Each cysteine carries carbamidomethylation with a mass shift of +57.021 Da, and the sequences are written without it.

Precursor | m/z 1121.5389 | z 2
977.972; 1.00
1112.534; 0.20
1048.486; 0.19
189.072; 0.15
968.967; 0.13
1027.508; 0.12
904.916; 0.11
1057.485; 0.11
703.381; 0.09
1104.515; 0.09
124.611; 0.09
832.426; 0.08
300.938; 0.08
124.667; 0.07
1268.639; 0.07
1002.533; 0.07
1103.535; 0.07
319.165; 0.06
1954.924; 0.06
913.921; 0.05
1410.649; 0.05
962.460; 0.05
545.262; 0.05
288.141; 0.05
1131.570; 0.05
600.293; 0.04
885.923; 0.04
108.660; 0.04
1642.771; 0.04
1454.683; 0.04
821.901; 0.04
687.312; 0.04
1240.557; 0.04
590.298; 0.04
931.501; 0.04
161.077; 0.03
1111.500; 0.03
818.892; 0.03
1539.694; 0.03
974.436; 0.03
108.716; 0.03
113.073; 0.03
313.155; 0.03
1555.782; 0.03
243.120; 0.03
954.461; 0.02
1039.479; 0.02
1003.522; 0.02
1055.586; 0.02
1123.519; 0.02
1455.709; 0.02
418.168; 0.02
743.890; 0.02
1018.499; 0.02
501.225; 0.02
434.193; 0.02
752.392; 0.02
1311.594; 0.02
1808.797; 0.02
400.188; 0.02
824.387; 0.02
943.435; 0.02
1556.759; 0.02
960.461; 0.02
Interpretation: GMVPSGASTGEHEAVELRDGDK
Confidence: 0.99
Other candidates: nothing close
Modifications: none
Chemical formula: C91H148N28O36S
Theoretical neutral mass: 2241.0332 Da
Mass error: +13.4 ppm
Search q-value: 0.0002
Order taken from the database: G1-M2, P4-S5, G6-A7, S8-E11, G20-D21
Peak labels: 319.165 [y3] | 434.193 [y4] | 590.298 [y5] | 703.381 [y6] | 832.426 [y7] | 931.501 [y8] | 1002.533 [y9] | 1131.570 [y10] | 1268.639 [y11] | 1642.771 [y15] | 821.901 [y15++] | 885.923 [y17++] | 1954.924 [y19] | 977.972 [y19++] | 1027.508 [y20++] | 189.072 [b2] | 288.141 [b3] | 600.293 [b7] | 974.436 [b11] | 1111.500 [b12] | 1240.557 [b13] | 1311.594 [b14] | 1410.649 [b15] | 1539.694 [b16] | 962.460 [b19++] | 1048.486 [b21++] | 968.967 [y19-H2O++] | 1018.499 [y20-H2O++] | 1039.479 [b21-H2O++] | 161.077 [a2] | 1112.534 [parent-H2O++] | 313.155 [int PSGA] | 400.188 [int PSGAS]

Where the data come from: Recorded for this sample: material: bacterial cells; medium: meat simulation medium; time: exponential growth phase. Peptides were generated by digestion with trypsin. Fragment spectra were generated by HCD and measured on Q Exactive HF-X.